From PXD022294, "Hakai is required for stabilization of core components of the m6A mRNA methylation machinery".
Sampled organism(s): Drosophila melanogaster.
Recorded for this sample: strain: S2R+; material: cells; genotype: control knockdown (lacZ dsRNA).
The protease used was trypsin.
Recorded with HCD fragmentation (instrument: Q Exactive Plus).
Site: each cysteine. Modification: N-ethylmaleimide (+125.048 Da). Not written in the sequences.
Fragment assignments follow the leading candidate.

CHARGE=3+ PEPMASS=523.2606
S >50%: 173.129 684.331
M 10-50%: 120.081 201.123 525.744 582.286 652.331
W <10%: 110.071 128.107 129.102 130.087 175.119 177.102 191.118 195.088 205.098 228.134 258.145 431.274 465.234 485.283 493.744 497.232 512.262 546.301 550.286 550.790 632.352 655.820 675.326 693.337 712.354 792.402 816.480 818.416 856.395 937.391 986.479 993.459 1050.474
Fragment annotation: {"175.119": "y1+ +R", "431.274": "y3+ +QK", "546.301": "y4+ +D", "693.337": "y5+ +M[+15.9949]", "856.395": "y6+ +Y", "993.459": "y7+ +H", "497.232": "y7++", "1050.474": "y8+ +G", "525.744": "y8++", "582.286": "y9++ +I", "655.820": "y10++ +F", "684.331": "y11++ +G", "201.123": "b2+ +SI", "258.145": "b3+ +G", "675.326": "y5-H2O+", "792.402": "y6-CH4SO+", "465.234": "y7-CH4SO++", "986.479": "y8-CH4SO+", "493.744": "y8-CH4SO++", "550.286": "y9-CH4SO++", "652.331": "y11-CH4SO++", "173.129": "a2+", "177.102": "GF-CO internal", "195.088": "GH internal", "205.098": "GF internal", "110.071": "imm(H)", "120.081": "imm(F)", "550.790": "y9-CH4SO++ 13C"}
Likeliest peptide: SIGFIGHYM[+15.9949]DQKR
Confidence in the match: very high
Formula: C69H106N20O20S; Calculated mass: 1566.7613 Da; Precursor error: -0.8 ppm; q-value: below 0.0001